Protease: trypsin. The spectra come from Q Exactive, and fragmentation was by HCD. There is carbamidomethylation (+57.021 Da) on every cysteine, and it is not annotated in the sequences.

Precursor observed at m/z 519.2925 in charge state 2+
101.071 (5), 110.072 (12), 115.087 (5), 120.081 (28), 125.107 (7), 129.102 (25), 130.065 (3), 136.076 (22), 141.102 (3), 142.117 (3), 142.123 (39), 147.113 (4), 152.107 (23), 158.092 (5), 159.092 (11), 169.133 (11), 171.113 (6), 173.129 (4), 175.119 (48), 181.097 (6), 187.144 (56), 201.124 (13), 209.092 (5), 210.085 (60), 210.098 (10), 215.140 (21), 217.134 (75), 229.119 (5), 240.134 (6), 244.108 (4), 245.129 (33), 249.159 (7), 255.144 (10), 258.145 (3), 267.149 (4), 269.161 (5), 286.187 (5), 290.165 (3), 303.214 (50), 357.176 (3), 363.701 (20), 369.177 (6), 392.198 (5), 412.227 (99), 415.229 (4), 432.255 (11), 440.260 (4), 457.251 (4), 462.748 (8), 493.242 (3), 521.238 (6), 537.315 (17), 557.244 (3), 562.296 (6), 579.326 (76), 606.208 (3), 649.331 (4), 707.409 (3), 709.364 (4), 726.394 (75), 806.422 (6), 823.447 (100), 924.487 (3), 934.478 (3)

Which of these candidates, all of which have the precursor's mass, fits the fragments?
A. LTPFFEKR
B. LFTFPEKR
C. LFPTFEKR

Answer: A (LTPFFEKR). The number of matched b and y ions is 12 for A, 5 for B and 7 for C.

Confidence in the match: confident
Fragment matches: immonium F (120.081), y1-NH3 (158.092), y1 (175.119), a2 (187.144), b2 (215.140), internal PF-CO (217.134), internal EK-H2O (240.134), internal PF (245.129), internal EK (258.145), y2-NH3 (286.187), y4²⁺ (290.165), y2 (303.214), y5²⁺ (363.701), internal PFF (392.198), y6²⁺ (412.227), y3-NH3 (415.229), y3 (432.255), y7²⁺ (462.748), internal TPFF (493.242), internal PFFE (521.238), y4-NH3 (562.296), y4 (579.326), internal PFFEK (649.331), y5-NH3 (709.364), y5 (726.394), y6-NH3 (806.422), y6 (823.447), y7 (924.487)